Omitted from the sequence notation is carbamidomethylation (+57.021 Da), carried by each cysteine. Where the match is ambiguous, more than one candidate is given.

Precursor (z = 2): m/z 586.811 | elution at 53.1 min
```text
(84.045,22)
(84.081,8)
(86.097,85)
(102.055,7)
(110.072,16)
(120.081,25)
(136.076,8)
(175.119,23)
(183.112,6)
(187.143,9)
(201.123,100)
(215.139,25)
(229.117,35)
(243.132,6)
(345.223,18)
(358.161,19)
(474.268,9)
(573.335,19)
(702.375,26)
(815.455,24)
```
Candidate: DLEIEVEGLR
Probability correct: 0.99
Other candidates: nothing close
Modifications: none
Elemental formula: C50H85N13O19
Intensity explained: 85%
Backbone bonds with an ion: 7 of 9
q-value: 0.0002
Source protein: Keratin, type I cytoskeletal 23 (KRT23, Q9C075)
Position in protein: 170-179
Protein's organism: Homo sapiens
Precursor neutral mass: 1171.607 Da
Residues the ladder does not order: D1-L2, G8-L9
Identified fragments:
mz,ion
84.045,immonium E-H2O
86.097,immonium L/I
102.055,immonium E
175.119,y1+
201.123,a2+
215.139,int. LE-CO
229.117,b2+
243.132,int. LE
345.223,y3+
358.161,b3+
474.268,y4+
573.335,y5+
702.375,y6+
815.455,y7+

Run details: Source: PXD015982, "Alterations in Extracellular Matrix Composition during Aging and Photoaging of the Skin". Sampled organism(s): Homo sapiens. Sample details: material: skin, forearm (sun-exposed). Protease: trypsin. Mass spectrometer used: LTQ Orbitrap Velos.